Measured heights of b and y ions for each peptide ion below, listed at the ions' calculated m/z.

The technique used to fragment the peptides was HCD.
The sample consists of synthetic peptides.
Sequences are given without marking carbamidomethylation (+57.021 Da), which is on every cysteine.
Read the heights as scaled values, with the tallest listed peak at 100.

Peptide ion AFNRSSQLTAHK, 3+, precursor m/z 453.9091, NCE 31
- 147.11 | 9 <y1>
- 219.11 | 14 <b2>
- 228.63 | 3 <y4++>
- 245.13 | 1 <b4++>
- 284.17 | 25 <y2>
- 285.17 | 5 <y5++>
- 288.65 | 2 <b5++>
- 332.16 | 2 <b6++>
- 333.16 | 1 <b3>
- 349.20 | 1 <y6++>
- 355.21 | 13 <y3>
- 392.72 | 1 <y7++>
- 396.19 | 3 <b7++>
- 436.24 | 1 <y8++>
- 452.74 | 1 <b8++>
- 456.26 | 40 <y4>
- 489.26 | 5 <b4>
- 503.26 | 1 <b9++>
- 514.29 | 4 <y9++>
- 569.34 | 29 <y5>
- 571.31 | 100 <y10++>
- 576.29 | 5 <b5>
- 607.31 | 1 <b11++>
- 644.84 | 47 <y11++>
- 663.32 | 13 <b6>
- 697.40 | 3 <y6>
- 784.43 | 2 <y7>
- 791.38 | 24 <b7>
- 871.46 | 2 <y8>
- 904.46 | 2 <b8>
- 1005.51 | 5 <b9>
- 1076.55 | 2 <b10>

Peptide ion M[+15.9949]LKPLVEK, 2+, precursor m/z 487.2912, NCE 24
- 147.11 | 72 <y1>
- 261.13 | 35 <b2>
- 276.16 | 38 <y2>
- 293.18 | 17 <y5++>
- 349.72 | 3 <b6++>
- 357.23 | 7 <y6++>
- 375.22 | 11 <y3>
- 389.22 | 16 <b3>
- 413.77 | 4 <y7++>
- 414.24 | 6 <b7++>
- 488.31 | 2 <y4>
- 585.36 | 100 <y5>
- 599.36 | 15 <b5>
- 698.43 | 51 <b6>
- 713.46 | 49 <y6>
- 826.54 | 8 <y7>
- 827.47 | 62 <b7>

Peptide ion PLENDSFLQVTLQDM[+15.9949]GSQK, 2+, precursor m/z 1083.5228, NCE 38
- 147.11 | 12 <y1>
- 211.14 | 100 <b2>
- 275.17 | 12 <y2>
- 340.19 | 75 <b3>
- 362.20 | 20 <y3>
- 419.22 | 51 <y4>
- 454.23 | 42 <b4>
- 566.26 | 42 <y5>
- 569.26 | 57 <b5>
- 656.29 | 15 <b6>
- 681.29 | 31 <y6>
- 803.36 | 13 <b7>
- 809.35 | 19 <y7>
- 916.44 | 16 <b8>
- 922.43 | 19 <y8>
- 1023.48 | 32 <y9>
- 1044.50 | 9 <b9>
- 1122.55 | 16 <y10>
- 1143.57 | 3 <b10>
- 1250.60 | 4 <y11>
- 1363.69 | 3 <y12>

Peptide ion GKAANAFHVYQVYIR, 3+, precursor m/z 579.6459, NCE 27
- 110.07 | 2 <imm(H)>
- 175.12 | 2 <y1>
- 186.12 | 20 <b2>
- 257.16 | 2 <b3>
- 328.20 | 1 <b4>
- 399.21 | 17 <b8++>
- 448.74 | 8 <b9++>
- 451.27 | 2 <y3>
- 530.27 | 2 <b10++>
- 539.30 | 8 <y8++>
- 550.33 | 6 <y4>
- 594.30 | 5 <b11++>
- 612.83 | 2 <y9++>
- 648.35 | 2 <y10++>
- 660.35 | 4 <b7>
- 678.39 | 11 <y5>
- 705.37 | 12 <y11++>
- 740.89 | 28 <y12++>
- 776.41 | 100 <y13++>
- 797.41 | 5 <b8>
- 841.46 | 26 <y6>
- 940.53 | 12 <y7>
- 1077.58 | 7 <y8>

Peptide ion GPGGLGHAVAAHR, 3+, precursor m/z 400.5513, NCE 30
- 155.08 | 23 <b2>
- 175.12 | 22 <y1>
- 212.10 | 7 <b3>
- 227.63 | 2 <y4++>
- 269.12 | 2 <b4>
- 277.16 | 1 <y5++>
- 288.65 | 4 <b7++>
- 312.18 | 6 <y2>
- 312.68 | 1 <y6++>
- 324.17 | 2 <b8++>
- 381.21 | 25 <y7++>
- 382.21 | 7 <b5>
- 383.21 | 14 <y3>
- 409.72 | 20 <y8++>
- 454.25 | 44 <y4>
- 466.26 | 10 <y9++>
- 494.78 | 14 <y10++>
- 523.29 | 100 <y11++>
- 553.32 | 46 <y5>
- 571.81 | 1 <y12++>
- 576.29 | 3 <b7>
- 624.36 | 55 <y6>
- 647.33 | 1 <b8>
- 761.42 | 7 <y7>
- 818.44 | 12 <y8>

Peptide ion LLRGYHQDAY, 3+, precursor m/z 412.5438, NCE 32
- 182.08 | 65 <y1>
- 227.18 | 2 <b2>
- 370.71 | 18 <b6++>
- 383.28 | 4 <b3>
- 434.74 | 28 <b7++>
- 440.30 | 4 <b4>
- 492.26 | 100 <b8++>
- 527.78 | 6 <b9++>
- 603.36 | 19 <b5>
- 740.42 | 44 <b6>
- 983.51 | 2 <b8>

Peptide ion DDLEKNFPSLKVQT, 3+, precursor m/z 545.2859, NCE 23
- 120.07 | 25 <y1>
- 231.06 | 26 <b2>
- 248.12 | 2 <y2>
- 294.69 | 1 <y5++>
- 344.15 | 10 <b3>
- 347.19 | 1 <y3>
- 358.17 | 3 <b6++>
- 386.73 | 100 <y7++>
- 431.70 | 12 <b7++>
- 460.27 | 7 <y8++>
- 473.19 | 6 <b4>
- 475.29 | 7 <y4>
- 480.23 | 7 <b8++>
- 517.29 | 1 <y9++>
- 523.74 | 4 <b9++>
- 580.29 | 1 <b10++>
- 581.33 | 11 <y10++>
- 588.37 | 11 <y5>
- 601.28 | 8 <b5>
- 644.33 | 1 <b11++>
- 645.86 | 29 <y11++>
- 675.40 | 31 <y6>
- 702.40 | 37 <y12++>
- 715.33 | 29 <b6>
- 757.90 | 13 <b13++>
- 759.91 | 1 <y13++>
- 772.46 | 40 <y7>
- 862.39 | 37 <b7>
- 919.52 | 1 <y8>
- 1046.48 | 1 <b9>
- 1159.56 | 1 <b10>

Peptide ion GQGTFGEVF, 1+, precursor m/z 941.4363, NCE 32
- 166.09 | 22 <y1>
- 186.09 | 100 <b2>
- 243.11 | 61 <b3>
- 265.15 | 40 <y2>
- 344.16 | 38 <b4>
- 394.20 | 3 <y3>
- 451.22 | 5 <y4>
- 491.22 | 22 <b5>
- 548.25 | 22 <b6>
- 598.29 | 4 <y5>
- 677.29 | 27 <b7>
- 699.33 | 2 <y6>
- 756.36 | 2 <y7>
- 776.36 | 13 <b8>

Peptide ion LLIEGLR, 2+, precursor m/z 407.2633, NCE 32
- 175.12 | 18 <y1>
- 227.18 | 23 <b2>
- 288.20 | 1 <y2>
- 294.18 | 2 <y5++>
- 340.26 | 1 <b3>
- 345.22 | 29 <y3>
- 350.72 | 1 <y6++>
- 474.27 | 44 <y4>
- 587.35 | 100 <y5>
- 700.44 | 22 <y6>

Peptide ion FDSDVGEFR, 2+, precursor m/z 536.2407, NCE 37
- 175.12 | 31 <y1>
- 263.10 | 45 <b2>
- 304.16 | 1 <y5++>
- 322.19 | 40 <y2>
- 350.13 | 5 <b3>
- 451.23 | 6 <y3>
- 465.16 | 8 <b4>
- 508.25 | 78 <y4>
- 607.32 | 100 <y5>
- 722.35 | 28 <y6>
- 809.38 | 91 <y7>
- 924.41 | 51 <y8>

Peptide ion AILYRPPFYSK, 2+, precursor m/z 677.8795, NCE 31
- 147.11 | 35 <y1>
- 185.13 | 58 <b2>
- 234.14 | 56 <y2>
- 298.21 | 18 <b3>
- 309.19 | 1 <b5++>
- 357.72 | 4 <b6++>
- 397.21 | 19 <y3>
- 406.24 | 1 <b7++>
- 461.28 | 2 <b4>
- 479.78 | 2 <b8++>
- 529.28 | 6 <y8++>
- 544.28 | 3 <y4>
- 561.31 | 2 <b9++>
- 585.82 | 50 <y9++>
- 604.83 | 1 <b10++>
- 617.38 | 43 <b5>
- 641.33 | 5 <y5>
- 642.36 | 21 <y10++>
- 714.43 | 2 <b6>
- 738.38 | 49 <y6>
- 894.48 | 22 <y7>
- 958.55 | 45 <b8>
- 1057.55 | 66 <y8>
- 1121.61 | 42 <b9>
- 1170.63 | 100 <y9>
- 1208.65 | 18 <b10>
- 1283.71 | 2 <y10>